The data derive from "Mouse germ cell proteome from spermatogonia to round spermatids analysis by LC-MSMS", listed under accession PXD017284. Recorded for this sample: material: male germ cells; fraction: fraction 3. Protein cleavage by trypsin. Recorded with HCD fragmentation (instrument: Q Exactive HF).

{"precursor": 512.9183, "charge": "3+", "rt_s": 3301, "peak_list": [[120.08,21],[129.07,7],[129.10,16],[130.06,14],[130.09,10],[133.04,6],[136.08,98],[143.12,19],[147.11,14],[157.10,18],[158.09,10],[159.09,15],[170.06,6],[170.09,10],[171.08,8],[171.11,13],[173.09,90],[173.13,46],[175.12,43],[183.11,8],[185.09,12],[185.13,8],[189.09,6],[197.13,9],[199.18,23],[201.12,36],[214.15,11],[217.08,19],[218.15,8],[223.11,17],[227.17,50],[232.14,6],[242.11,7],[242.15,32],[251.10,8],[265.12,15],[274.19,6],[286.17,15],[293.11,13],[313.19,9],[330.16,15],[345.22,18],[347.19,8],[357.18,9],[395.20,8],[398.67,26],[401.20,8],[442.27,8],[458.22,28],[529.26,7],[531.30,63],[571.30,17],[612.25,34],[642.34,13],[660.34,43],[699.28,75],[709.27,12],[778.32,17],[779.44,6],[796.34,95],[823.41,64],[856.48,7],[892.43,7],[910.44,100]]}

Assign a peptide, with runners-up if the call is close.
1. TDIQIAVPSGC[+57.0215]YGR	99%

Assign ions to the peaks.
* 133.04 = Imm-C(cam)
* 136.08 = Imm-Y
* 158.09 = y1-NH3
* 175.12 = y1
* 189.09 = a2
* 217.08 = b2
* 232.14 = y2
* 242.11 = PSG internal
* 313.19 = QIA internal
* 330.16 = b3
* 357.18 = DIQ internal
* 395.20 = y3
* 398.67 = y7^2+
* 458.22 = b4
* 571.30 = b5
* 612.25 = y5
* 642.34 = b6
* 699.28 = y6
* 778.32 = y7-H2O
* 796.34 = y7
Looks chimeric with: ISYEWAVR, charge 2, m/z 512.26; its peaks: b2 201.12, y2 274.19, y3 345.22, y4 531.30, y5 660.34, y6 823.41, y7 910.44